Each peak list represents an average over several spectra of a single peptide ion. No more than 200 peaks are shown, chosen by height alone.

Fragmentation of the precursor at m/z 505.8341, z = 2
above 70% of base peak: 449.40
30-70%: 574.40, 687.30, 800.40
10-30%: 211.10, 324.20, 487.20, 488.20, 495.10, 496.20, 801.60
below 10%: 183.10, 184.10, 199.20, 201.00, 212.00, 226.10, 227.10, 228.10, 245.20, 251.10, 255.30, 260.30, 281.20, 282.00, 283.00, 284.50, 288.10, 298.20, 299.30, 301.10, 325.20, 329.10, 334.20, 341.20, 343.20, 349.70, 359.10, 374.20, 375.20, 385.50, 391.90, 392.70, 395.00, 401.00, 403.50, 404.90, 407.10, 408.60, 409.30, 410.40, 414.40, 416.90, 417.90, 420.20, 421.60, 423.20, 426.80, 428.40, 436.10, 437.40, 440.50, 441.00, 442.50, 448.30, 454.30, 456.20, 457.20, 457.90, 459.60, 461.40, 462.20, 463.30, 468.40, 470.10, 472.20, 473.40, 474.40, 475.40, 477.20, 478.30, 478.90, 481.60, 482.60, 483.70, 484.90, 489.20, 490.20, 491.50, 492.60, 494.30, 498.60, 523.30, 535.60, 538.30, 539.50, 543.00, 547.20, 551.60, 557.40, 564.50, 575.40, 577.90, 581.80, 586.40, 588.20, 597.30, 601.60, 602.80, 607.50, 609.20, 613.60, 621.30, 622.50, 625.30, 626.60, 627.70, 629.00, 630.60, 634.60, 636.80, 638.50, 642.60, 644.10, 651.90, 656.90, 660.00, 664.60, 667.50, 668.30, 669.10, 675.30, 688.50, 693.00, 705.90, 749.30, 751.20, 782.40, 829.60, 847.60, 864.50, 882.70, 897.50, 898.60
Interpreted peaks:
- y3 +NLK, 374.20
- y4 +V, 473.40
- y5 +T, 574.40
- y6 +L, 687.30
- y7 +L, 800.40
- y8 +P, 897.50
- y8++, 449.40
- b2 +LP, 211.10
- b3 +L, 324.20
- b4 +L, 437.40
- y4-NH3, 456.20
- y8-H2O++, 440.50
- a2, 183.10
- y5 isotope, 575.40
- y7 isotope, 801.60
- y8 isotope, 898.60
Potential peptides:
#1 LPLLTVNLK, probability 99%
PTMs: none
Bond coverage: 6 of 8
Organism: Schizosaccharomyces pombe
Residues the ladder does not order: N7-K9

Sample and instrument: Sample species: Schizosaccharomyces pombe. Tandem mass spectra were obtained by CID. The fragment scans are low resolution (about ±0.5 m/z).